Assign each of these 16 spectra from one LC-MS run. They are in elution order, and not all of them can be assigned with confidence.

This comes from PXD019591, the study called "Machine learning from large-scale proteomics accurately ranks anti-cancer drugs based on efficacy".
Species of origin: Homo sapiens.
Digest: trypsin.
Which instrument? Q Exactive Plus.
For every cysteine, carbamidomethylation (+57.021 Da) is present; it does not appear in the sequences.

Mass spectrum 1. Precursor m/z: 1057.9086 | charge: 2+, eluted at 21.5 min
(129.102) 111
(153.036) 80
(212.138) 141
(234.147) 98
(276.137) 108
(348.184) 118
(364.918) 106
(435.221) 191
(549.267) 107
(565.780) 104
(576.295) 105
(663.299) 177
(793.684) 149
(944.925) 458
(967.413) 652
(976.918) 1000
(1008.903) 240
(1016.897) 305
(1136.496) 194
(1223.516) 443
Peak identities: y2 = 234.147, y3 = 348.184, y4 = 435.221, y5 = 549.267, y6 = 663.299, y12 = 1136.496, y13 = 1223.516, b2 = 276.137, y1-H2O = 129.102, b2-CH4SO = 212.138, precursor-H3PO4 2+ = 1008.903
Candidate: KM(ox)S(ph)GGSTM(ox)SSGGGNTNNSNSK
Match confidence: 0.45
Alternative assignments: KM(ox)SGGS(ph)TM(ox)SSGGGNTNNSNSK - 0.30; KM(ox)SGGSTM(ox)S(ph)SGGGNTNNSNSK - 0.05; anything else - 0.20
Observed mass: 2113.803 Da

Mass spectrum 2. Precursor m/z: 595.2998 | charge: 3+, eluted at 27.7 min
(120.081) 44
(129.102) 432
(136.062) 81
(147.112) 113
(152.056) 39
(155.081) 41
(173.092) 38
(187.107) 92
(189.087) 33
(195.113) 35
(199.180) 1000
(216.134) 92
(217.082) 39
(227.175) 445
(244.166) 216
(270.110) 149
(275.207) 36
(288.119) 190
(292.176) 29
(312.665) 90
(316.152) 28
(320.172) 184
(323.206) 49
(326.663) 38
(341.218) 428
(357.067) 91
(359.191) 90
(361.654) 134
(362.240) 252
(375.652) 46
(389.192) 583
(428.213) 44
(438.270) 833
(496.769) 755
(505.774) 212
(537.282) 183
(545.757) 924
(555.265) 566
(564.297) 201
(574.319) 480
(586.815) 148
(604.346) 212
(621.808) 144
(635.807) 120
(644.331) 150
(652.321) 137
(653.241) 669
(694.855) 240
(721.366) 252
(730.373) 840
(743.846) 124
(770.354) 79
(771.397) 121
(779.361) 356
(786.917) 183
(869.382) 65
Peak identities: y1 = 147.112, y2 = 275.207, y3 = 362.240, y5 = 574.319, y7 = 869.382, y11 2+ = 635.807, y13 2+ = 743.846, y14 2+ = 779.361, b2 = 227.175, y1-H2O = 129.102, y7-H3PO4 = 771.397, y10-H3PO4 2+ = 537.282, y11-H3PO4 2+ = 586.815, y12-H3PO4 2+ = 644.331, y13-H3PO4 2+ = 694.855, y14-H3PO4 2+ = 730.373, y14-H2O 2+ = 770.354, y15-H3PO4 2+ = 786.917, a2 = 199.180, int. ATD-H2O = 270.110, int. ATD = 288.119, int. TDV = 316.152, int. PDSK = 428.213
Candidate: ILATDVSSKNT(ph)PDSKK
Match confidence: 0.90
Alternative assignments: ILATDVS(ph)SKNTPDSKK - 0.05
Chemical formula: C72H127N20O30P
Error: +0.6 ppm
Observed mass: 1782.878 Da

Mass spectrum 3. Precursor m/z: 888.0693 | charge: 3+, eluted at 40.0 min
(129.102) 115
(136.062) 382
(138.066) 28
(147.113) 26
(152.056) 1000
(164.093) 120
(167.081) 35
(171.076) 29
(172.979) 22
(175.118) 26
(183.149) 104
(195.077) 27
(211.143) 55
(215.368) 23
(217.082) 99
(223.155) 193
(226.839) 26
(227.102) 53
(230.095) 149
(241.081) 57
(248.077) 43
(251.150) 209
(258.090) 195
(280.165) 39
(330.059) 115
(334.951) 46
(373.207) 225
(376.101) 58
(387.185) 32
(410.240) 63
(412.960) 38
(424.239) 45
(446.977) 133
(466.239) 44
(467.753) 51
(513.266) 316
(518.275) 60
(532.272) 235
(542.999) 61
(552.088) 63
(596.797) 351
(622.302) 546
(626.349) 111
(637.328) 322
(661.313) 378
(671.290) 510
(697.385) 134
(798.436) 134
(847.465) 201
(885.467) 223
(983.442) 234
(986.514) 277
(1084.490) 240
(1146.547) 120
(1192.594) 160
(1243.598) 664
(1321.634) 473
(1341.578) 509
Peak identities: y1 = 147.113, y3 = 373.207, y9 = 983.442, y10 = 1084.490, y12 = 1341.578, y12 2+ = 671.290, b2 = 251.150, b5 = 637.328, b7 = 847.465, b7 2+ = 424.239, b8 2+ = 467.753, b9 2+ = 532.272, b10 2+ = 596.797, b11 = 1321.634, b11 2+ = 661.313, y1-H2O = 129.102, y5-H3PO4 = 513.266, y6-H3PO4 = 626.349, y7-H3PO4 = 697.385, y8-H3PO4 = 798.436, y9-H3PO4 = 885.467, y10-H3PO4 = 986.514, y11-H3PO4 = 1146.547, y12-H3PO4 = 1243.598, y12-H3PO4 2+ = 622.302, a2 = 223.155, int. PL-CO = 183.149, int. PL = 211.143, int. SE = 217.082, int. EP = 227.102, int. PC-CO = 230.095, int. PC = 258.090, int. KEE = 387.185
Candidate: HIKEEPLSEEEPCTSTAIAS(ph)PEK
Match confidence: 0.99
Alternative assignments: none in contention
Chemical formula: C109H177N28O45PS
Error: -0.8 ppm
Observed mass: 2661.186 Da

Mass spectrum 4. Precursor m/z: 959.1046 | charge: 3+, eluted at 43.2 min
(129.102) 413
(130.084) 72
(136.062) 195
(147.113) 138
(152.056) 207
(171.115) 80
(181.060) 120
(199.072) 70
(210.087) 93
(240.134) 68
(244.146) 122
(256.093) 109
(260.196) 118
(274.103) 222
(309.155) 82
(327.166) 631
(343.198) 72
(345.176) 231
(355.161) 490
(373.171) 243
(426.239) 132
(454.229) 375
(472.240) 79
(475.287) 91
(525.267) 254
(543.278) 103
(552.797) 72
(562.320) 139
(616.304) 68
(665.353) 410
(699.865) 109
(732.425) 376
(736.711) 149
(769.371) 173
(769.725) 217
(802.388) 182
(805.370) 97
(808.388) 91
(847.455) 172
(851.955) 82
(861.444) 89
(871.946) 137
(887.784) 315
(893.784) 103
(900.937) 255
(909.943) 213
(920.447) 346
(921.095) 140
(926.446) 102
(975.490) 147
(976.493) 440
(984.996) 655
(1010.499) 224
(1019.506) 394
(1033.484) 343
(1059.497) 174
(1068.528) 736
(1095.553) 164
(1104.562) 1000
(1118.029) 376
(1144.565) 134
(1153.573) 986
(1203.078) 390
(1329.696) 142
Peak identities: y1 = 147.113, y2 = 260.196, y4 = 475.287, y5 = 562.320, y7 = 732.425, y8 = 847.455, y9 = 976.493, y10 2+ = 552.797, y12 = 1329.696, y12 2+ = 665.353, b3 = 274.103, b4 = 373.171, b5 = 472.240, b6 = 543.278, y1-H2O = 129.102, y1-NH3 = 130.084, y13-H3PO4 2+ = 699.865, y16-H3PO4 2+ = 871.946, y18-H3PO4 2+ = 984.996, y20-H3PO4 2+ = 1118.029, y22-H3PO4 2+ = 1203.078, b2-H2O = 199.072, b3-H2O = 256.093, b4-H2O = 355.161, b5-H2O = 454.229, b6-H2O = 525.267, a4 = 345.176, precursor-H3PO4 3+ = 926.446, int. SGVV = 343.198
Candidate: ESGVVAVS(ph)PEKSES(ph)PQKEDGLSSQLK
Match confidence: 0.90
Alternative assignments: ESGVVAVS(ph)PEKS(ph)ESPQKEDGLSSQLK - 0.05
Chemical formula: C114H193N31O51P2
Error: -0.6 ppm
Observed mass: 2874.292 Da

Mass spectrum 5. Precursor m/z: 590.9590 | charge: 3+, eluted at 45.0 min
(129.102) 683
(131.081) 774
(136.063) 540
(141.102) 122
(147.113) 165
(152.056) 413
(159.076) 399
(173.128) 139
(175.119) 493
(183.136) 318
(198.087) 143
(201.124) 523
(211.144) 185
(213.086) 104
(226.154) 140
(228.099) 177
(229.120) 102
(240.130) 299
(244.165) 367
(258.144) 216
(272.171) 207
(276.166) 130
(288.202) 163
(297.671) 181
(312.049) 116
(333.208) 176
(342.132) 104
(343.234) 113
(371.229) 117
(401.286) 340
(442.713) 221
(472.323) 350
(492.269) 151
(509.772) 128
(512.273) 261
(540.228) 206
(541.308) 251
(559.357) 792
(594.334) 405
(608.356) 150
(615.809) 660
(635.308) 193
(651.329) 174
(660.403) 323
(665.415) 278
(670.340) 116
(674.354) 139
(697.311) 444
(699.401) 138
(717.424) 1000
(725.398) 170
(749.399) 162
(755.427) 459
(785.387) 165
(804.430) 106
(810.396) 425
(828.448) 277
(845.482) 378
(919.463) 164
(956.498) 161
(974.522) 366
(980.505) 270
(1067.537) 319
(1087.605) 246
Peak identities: y1 = 175.119, y2 = 288.202, y3 = 401.286, y4 = 472.323, y5 = 559.357, y6 = 660.403, y7 = 717.424, y8 = 845.482, y9 = 974.522, y10 = 1087.605, y11 2+ = 608.356, b2 = 159.076, b3-H3PO4 = 228.099, a2 = 131.081, int. EKL = 371.229
Candidate: SAS(ph)TEKLEQGTSALIR
Match confidence: 0.75
Alternative assignments: SAST(ph)EKLEQGTSALIR - 0.20
Observed mass: 1769.855 Da

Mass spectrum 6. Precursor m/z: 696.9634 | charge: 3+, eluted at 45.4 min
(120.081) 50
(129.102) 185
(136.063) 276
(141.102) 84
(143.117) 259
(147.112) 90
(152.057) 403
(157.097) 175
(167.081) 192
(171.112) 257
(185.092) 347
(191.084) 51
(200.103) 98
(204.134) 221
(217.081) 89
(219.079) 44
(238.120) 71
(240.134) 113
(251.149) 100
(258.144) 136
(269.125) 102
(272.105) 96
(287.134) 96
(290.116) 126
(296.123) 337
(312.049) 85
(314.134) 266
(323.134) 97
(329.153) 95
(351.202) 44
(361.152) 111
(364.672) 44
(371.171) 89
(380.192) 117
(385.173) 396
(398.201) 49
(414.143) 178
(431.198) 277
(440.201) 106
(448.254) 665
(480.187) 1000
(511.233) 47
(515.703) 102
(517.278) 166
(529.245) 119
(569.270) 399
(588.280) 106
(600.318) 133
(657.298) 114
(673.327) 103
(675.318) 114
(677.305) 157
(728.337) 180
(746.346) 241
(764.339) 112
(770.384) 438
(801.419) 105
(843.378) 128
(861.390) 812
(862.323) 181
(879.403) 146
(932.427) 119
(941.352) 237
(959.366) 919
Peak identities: y1 = 147.112, y2 = 204.134, y3 = 351.202, y4 = 448.254, y8 = 959.366, y8 2+ = 480.187, y9 2+ = 515.703, b2 = 171.112, b3 = 258.144, b6 = 588.280, b7 = 675.318, b8 = 746.346, y1-H2O = 129.102, y5-H3PO4 = 517.278, y6-H3PO4 = 677.305, y7-H3PO4 = 764.339, y8-H3PO4 = 861.390, y8-H2O = 941.352, y8-H3PO4 2+ = 431.198, y9-H3PO4 = 932.427, b3-H2O = 240.134, b4-H2O = 371.171, b7-H2O = 657.298, b8-H2O = 728.337, a2 = 143.117, int. PS-CO = 157.097, int. PS-H2O = 167.081, int. PS = 185.092, int. SM-CO = 191.084, int. AQ = 200.103, int. SE = 217.081, int. SM = 219.079, int. AQS-H2O = 269.125, int. ASM-H2O = 272.105, int. AQS = 287.134, int. ASM = 290.116, int. PSE-H2O = 296.123, int. PSE = 314.134, int. ASMA = 361.152, int. APSE = 385.173, Imm-F = 120.081
Candidate: VASMAQSAPSEAPSCS(ph)PFGK
Match confidence: 0.98
Alternative assignments: none in contention
Chemical formula: C84H134N23O33PS2
Error: -0.5 ppm
Observed mass: 2087.868 Da

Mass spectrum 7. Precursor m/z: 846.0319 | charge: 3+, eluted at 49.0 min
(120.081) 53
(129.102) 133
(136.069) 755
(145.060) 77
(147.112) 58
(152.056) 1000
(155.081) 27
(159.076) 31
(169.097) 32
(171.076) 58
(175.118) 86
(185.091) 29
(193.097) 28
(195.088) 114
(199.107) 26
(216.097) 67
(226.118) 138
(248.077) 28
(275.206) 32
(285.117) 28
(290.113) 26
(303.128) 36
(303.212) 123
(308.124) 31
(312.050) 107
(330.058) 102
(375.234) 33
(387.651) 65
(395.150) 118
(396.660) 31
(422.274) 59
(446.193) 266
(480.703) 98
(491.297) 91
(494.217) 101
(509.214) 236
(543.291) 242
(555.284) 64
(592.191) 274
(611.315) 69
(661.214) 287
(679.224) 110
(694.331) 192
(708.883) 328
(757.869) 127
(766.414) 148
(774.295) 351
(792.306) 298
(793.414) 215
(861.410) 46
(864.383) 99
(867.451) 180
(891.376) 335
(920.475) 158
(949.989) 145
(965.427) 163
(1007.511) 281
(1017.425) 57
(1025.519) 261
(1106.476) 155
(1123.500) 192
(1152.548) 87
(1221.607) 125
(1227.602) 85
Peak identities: y1 = 147.112, y2 = 275.206, y3 = 422.274, y7 = 864.383, y8 = 965.427, y10 = 1123.500, b2 = 195.088, b5 = 592.191, b6 = 679.224, b7 = 792.306, b7 2+ = 396.660, b8 = 891.376, b8 2+ = 446.193, b11 = 1106.476, y1-H2O = 129.102, y4-H3PO4 = 491.297, y7-H3PO4 = 766.414, y8-H3PO4 = 867.451, y10-H3PO4 = 1025.519, b4-H3PO4 = 395.150, b5-H3PO4 = 494.217, b6-H2O = 661.214, b7-H3PO4 = 694.331, b7-H2O = 774.295, b7-H2O 2+ = 387.651, b8-H3PO4 = 793.414, b9-H2O 2+ = 480.703, b10-H2O = 1017.425, b10-H2O 2+ = 509.214, b13-H3PO4 = 1152.548, int. SG = 145.060, int. AS = 159.076, int. SGA = 216.097, int. SGY-H2O = 290.113, int. SGAS = 303.128, int. SGY = 308.124, Imm-F = 120.081
Candidate: HGS(ph)MVSLVSGASGYSATSTSS(ph)FKK
Match confidence: 0.80
Alternative assignments: HGS(ph)MVSLVSGASGYSATSTS(ph)SFKK - 0.10; HGS(ph)MVSLVSGASGYSATST(ph)SSFKK - 0.05
Observed mass: 2535.074 Da

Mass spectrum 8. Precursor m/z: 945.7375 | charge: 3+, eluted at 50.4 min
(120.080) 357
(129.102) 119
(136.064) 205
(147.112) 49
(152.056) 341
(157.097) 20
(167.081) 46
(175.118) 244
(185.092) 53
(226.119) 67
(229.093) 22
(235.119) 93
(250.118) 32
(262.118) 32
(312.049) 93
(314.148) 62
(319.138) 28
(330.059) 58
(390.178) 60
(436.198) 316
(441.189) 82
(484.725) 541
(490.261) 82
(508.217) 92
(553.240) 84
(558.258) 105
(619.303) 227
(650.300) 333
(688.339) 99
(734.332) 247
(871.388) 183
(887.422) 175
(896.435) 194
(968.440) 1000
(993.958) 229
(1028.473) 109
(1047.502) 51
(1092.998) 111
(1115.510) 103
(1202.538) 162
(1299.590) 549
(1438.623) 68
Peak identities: y1 = 175.118, y4 = 490.261, y5 = 619.303, y6 = 734.332, y7 = 871.388, y7 2+ = 436.198, y8 = 968.440, y8 2+ = 484.725, y9 = 1115.510, y9 2+ = 558.258, y10 = 1202.538, y11 = 1299.590, y11 2+ = 650.300, y18 2+ = 993.958, b4 = 390.178, b5 = 553.240, y19-H3PO4 2+ = 1028.473, y20-H3PO4 2+ = 1092.998, b14-H3PO4 = 1438.623, int. PS-CO = 157.097, int. PS-H2O = 167.081, int. PS = 185.092, int. GGN = 229.093, int. PH = 235.119, int. FN = 262.118, int. GFN = 319.138, Imm-F = 120.080
Candidate: AGFNYES(ph)PSKGGNFPSFPHDEVTDR
Match confidence: 0.95
Alternative assignments: none in contention
Chemical formula: C122H172N33O44P
Error: -2.4 ppm
Observed mass: 2834.191 Da

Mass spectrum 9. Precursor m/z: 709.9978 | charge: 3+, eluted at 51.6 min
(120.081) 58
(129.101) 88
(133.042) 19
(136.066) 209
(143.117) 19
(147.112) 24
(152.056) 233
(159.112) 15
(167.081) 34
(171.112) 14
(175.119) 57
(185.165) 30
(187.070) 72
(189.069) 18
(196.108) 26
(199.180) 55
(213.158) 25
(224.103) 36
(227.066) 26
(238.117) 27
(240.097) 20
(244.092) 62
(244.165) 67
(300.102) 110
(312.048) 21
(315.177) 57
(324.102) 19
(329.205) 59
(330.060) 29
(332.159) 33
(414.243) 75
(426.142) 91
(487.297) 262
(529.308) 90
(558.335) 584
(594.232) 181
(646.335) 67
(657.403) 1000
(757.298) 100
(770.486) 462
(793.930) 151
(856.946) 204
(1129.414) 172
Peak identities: y1 = 147.112, y2 = 244.165, y4 = 487.297, y5 = 558.335, y6 = 657.403, y6 2+ = 329.205, y7 = 770.486, y14 2+ = 793.930, b2 = 187.070, y1-H2O = 129.101, y16-H3PO4 2+ = 856.946, b3-H2O = 300.102, int. VA-CO = 143.117, int. VA = 171.112, int. IV-CO = 185.165, int. GM = 189.069, int. IV = 213.158, int. QD = 244.092, int. ASR = 315.177, int. PAY = 332.159, int. VASR = 414.243
Candidate: EGMGS(ph)PAYEQDLIVASRPK
Match confidence: 0.99
Alternative assignments: none in contention
Chemical formula: C88H143N24O33PS
Error: +0.4 ppm
Observed mass: 2126.972 Da

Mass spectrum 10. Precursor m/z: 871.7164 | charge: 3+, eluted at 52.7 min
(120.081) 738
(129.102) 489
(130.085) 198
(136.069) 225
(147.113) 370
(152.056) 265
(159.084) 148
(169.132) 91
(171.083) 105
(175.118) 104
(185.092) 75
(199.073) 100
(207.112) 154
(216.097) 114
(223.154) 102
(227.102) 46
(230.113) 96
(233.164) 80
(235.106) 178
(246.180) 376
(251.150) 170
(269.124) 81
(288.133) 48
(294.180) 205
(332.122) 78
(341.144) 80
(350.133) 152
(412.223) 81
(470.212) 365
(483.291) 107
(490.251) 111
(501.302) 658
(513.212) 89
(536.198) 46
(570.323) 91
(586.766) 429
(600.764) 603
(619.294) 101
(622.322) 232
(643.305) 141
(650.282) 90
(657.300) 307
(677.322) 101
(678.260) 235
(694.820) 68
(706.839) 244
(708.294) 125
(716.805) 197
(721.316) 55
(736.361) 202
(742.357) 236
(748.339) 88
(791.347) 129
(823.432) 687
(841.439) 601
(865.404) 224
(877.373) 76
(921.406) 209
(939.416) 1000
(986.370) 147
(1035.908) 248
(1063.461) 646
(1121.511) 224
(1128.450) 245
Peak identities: y1 = 147.113, y5 = 501.302, y9 = 939.416, y9 2+ = 470.212, b2 = 235.106, b3 = 350.133, b5 = 536.198, b7 = 721.316, b10 = 1128.450, y1-H2O = 129.102, y1-NH3 = 130.085, y5-H2O = 483.291, y6-H3PO4 = 570.323, y9-H3PO4 = 841.439, y9-H2O = 921.406, b3-H2O = 332.122, b13-H2O 2+ = 708.294, a2 = 207.112, Imm-F = 120.081
Candidate: FSDADGKEYDFGTQLPSSS(ph)PGSLK
Match confidence: 0.85
Alternative assignments: anything else - 0.15
Chemical formula: C111H166N27O44P
Error: -1.8 ppm
Observed mass: 2612.127 Da

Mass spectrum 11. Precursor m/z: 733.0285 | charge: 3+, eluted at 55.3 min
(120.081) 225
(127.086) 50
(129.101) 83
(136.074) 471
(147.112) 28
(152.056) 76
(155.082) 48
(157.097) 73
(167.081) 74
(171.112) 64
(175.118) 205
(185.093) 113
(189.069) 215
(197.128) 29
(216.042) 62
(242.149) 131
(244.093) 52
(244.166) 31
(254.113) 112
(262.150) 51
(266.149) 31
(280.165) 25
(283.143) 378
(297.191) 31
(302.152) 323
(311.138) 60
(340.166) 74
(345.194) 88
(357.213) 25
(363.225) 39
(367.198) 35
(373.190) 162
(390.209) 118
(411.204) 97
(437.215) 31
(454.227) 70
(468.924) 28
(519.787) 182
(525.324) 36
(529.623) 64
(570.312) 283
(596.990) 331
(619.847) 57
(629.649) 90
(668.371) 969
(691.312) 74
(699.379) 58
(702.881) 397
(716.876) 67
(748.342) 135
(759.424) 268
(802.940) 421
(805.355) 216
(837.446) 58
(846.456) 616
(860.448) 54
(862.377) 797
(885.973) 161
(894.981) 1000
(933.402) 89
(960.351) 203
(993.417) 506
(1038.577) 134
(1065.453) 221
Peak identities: y1 = 175.118, y4 = 525.324, y6 2+ = 363.225, y9 = 1038.577, y9 2+ = 519.787, y10 2+ = 570.312, y11 2+ = 619.847, y12 2+ = 668.371, y17 3+ = 629.649, b2 = 311.138, y7-NH3 = 837.446, y13-H3PO4 2+ = 702.881, y14-H3PO4 2+ = 759.424, y15-H3PO4 2+ = 802.940, y16-H3PO4 2+ = 846.456, y17-H3PO4 2+ = 894.981, a2 = 283.143, int. PS-CO = 157.097, int. PS-H2O = 167.081, int. PS = 185.093, int. PV = 197.128, Imm-F = 120.081, Imm-Y = 136.074
Candidate: YFPSSLS(ph)PVTPSESLPRPR
Match confidence: 0.99
Alternative assignments: none in contention
Chemical formula: C96H150N25O32P
Error: +0.9 ppm
Observed mass: 2196.064 Da

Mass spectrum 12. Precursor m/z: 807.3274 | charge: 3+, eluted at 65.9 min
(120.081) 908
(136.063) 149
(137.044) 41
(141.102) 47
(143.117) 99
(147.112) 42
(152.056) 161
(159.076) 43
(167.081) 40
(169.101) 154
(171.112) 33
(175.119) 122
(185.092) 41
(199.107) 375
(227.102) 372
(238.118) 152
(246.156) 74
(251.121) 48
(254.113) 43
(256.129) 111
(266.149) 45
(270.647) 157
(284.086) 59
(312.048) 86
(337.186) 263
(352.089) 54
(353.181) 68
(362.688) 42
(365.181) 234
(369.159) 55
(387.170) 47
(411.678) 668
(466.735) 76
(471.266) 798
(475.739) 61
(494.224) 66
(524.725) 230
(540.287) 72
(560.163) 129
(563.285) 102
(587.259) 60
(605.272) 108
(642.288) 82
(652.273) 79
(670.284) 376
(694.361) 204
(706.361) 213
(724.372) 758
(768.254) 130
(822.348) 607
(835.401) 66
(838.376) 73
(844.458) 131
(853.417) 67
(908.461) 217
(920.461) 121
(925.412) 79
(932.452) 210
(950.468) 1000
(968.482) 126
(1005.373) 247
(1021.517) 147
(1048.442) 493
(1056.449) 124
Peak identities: y1 = 175.119, y2 = 246.156, y5 = 471.266, y8 = 822.348, y8 2+ = 411.678, y10 = 1048.442, y10 2+ = 524.725, b2 = 159.076, y6-H3PO4 = 540.287, y6-H3PO4 2+ = 270.647, y8-H3PO4 = 724.372, y8-H3PO4 2+ = 362.688, y9-H3PO4 = 853.417, y10-H3PO4 = 950.468, y10-H3PO4 2+ = 475.739, b7-H3PO4 = 670.284, b9-H3PO4 = 838.376, b10-H3PO4 = 925.412, b10-H2O = 1005.373, b11-H3PO4 = 1056.449, int. PS-H2O = 167.081, int. PS = 185.092, int. PE-CO = 199.107, int. PE = 227.102, int. PAS-H2O = 238.118, int. PAS = 256.129, int. PSS(ph) = 352.089, int. PASM = 387.170, int. PASMFA = 605.272, Imm-F = 120.081
Candidate: SAMDS(ph)PVPASMFAPEPSS(ph)PGAAR
Match confidence: 0.95
Alternative assignments: none in contention
Chemical formula: C96H152N26O39P2S2
Error: -0.9 ppm
Observed mass: 2418.960 Da

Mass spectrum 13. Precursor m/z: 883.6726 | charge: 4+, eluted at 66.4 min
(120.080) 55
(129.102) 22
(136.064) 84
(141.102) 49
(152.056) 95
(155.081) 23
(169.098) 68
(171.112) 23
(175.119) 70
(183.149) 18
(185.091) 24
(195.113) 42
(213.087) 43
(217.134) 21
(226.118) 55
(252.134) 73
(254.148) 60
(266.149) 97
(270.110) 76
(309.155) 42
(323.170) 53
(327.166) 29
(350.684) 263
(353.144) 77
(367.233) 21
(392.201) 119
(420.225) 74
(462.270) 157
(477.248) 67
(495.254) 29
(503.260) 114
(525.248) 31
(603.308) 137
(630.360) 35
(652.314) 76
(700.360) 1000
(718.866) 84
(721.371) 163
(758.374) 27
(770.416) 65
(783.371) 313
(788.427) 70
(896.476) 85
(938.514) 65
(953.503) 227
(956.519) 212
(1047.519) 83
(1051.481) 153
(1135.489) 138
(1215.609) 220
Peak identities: y1 = 175.119, y5 = 603.308, y6 = 700.360, y6 2+ = 350.684, y9 = 1051.481, b6 = 525.248, b8 = 721.371, b12 = 1047.519, b14 = 1215.609, y7-H3PO4 2+ = 392.201, y8-H3PO4 = 896.476, y9-H3PO4 = 953.503, y9-H3PO4 2+ = 477.248, y14-H3PO4 2+ = 718.866, int. PA-CO = 141.102, int. PG = 155.081, int. PA = 169.098, int. LG = 171.112, int. PD-CO = 185.091, int. PP = 195.113, int. PD = 213.087, int. PAG = 226.118, int. PPG = 252.134, int. PPA = 266.149, int. PDG = 270.110, int. APPG = 323.170, int. PAGT = 327.166, int. PAPPG = 420.225, int. PPAPV = 462.270, int. PAGTPA = 495.254
Candidate: GAMPPAPVPAGTPAPPGPATMMPDGTLGLT(ph)PPTTER
Match confidence: 0.90
Alternative assignments: none in contention
Chemical formula: C151H244N39O50PS3
Error: -1.0 ppm
Observed mass: 3530.661 Da

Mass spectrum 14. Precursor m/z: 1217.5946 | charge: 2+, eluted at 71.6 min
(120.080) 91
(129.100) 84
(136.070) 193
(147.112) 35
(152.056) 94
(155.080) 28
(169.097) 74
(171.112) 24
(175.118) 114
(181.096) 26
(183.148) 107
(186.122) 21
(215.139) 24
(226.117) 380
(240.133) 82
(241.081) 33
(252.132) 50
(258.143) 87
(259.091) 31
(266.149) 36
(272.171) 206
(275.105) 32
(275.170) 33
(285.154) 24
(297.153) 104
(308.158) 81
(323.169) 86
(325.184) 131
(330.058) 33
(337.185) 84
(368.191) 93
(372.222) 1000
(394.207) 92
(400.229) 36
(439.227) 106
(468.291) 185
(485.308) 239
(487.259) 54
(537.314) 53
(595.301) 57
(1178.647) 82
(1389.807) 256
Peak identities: y1 = 175.118, y2 = 272.171, y4 = 468.291, b2 = 155.080, b3 = 226.117, b4 = 297.153, b5 = 368.191, b6 = 439.227, y5-H3PO4 = 537.314, y13-H3PO4 = 1389.807, int. PAA = 240.133, int. AAAA = 285.154
Candidate: GPAAAAAGYGCPLLSDLTLS(ph)PVPR
Match confidence: 0.85
Alternative assignments: anything else - 0.15
Chemical formula: C104H169N28O35PS
Error: -0.7 ppm
Observed mass: 2433.175 Da

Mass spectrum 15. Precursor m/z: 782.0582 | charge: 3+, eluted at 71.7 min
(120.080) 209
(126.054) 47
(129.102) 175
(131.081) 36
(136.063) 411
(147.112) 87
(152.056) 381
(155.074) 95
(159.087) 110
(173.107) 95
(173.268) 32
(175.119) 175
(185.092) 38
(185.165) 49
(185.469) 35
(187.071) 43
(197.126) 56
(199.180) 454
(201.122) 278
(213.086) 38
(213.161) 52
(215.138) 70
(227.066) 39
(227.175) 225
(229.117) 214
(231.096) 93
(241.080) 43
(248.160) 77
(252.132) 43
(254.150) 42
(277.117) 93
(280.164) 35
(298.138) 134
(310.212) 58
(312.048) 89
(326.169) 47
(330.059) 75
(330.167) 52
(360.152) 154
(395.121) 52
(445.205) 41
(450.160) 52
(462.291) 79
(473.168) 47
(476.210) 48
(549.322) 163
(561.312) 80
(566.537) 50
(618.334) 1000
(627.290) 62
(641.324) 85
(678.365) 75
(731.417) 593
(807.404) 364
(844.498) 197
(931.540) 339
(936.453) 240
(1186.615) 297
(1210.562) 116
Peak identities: y1 = 175.119, y4 = 561.312, y5 = 618.334, y6 = 731.417, y7 = 844.498, y8 = 931.540, b2 = 227.175, y11-H3PO4 = 1186.615, b3-H2O = 310.212, a2 = 199.180, int. DA = 187.071, int. LT-H2O = 197.126, int. SL = 201.122, int. TE-H2O = 213.086, int. LT = 215.138, int. EV = 229.117, int. TE = 231.096, int. TEV = 330.167, int. VDFN = 476.210, Imm-F = 120.080
Candidate: LLTEVDFNKS(ph)DASLLGSLWR
Match confidence: 0.80
Alternative assignments: LLTEVDFNKSDAS(ph)LLGSLWR - 0.05; anything else - 0.15
Observed mass: 2343.153 Da

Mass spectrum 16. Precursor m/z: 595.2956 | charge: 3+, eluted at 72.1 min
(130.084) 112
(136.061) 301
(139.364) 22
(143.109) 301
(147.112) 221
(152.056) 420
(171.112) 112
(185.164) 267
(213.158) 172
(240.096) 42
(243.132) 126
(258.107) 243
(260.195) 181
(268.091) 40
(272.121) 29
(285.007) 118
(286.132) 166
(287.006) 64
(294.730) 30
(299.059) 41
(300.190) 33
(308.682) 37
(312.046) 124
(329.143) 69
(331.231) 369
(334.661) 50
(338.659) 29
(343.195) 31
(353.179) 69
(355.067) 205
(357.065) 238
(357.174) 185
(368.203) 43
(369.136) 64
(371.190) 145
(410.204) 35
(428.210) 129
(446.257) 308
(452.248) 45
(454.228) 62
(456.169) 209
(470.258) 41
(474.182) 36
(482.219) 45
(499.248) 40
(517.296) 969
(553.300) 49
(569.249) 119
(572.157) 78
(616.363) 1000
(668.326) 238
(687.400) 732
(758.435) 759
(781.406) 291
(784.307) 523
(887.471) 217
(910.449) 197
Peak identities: y1 = 147.112, y2 = 260.195, y3 = 331.231, y4 = 446.257, y5 = 517.296, y6 = 616.363, y6 2+ = 308.682, y7 = 687.400, y8 = 758.435, y9 = 887.471, b2 = 213.158, b3 = 300.190, b7 = 784.307, y1-NH3 = 130.084, b5-H3PO4 = 470.258, a2 = 185.164, int. AV = 171.112, int. LE = 243.132, int. ADA = 258.107, int. EAA = 272.121, int. AVAD = 357.174, int. EAAV = 371.190
Candidate: VLSTS(ph)TDLEAAVADALK
Match confidence: 0.50
Alternative assignments: VLST(ph)STDLEAAVADALK - 0.25; VLSTST(ph)DLEAAVADALK - 0.15; VLS(ph)TSTDLEAAVADALK - 0.05
Observed mass: 1782.865 Da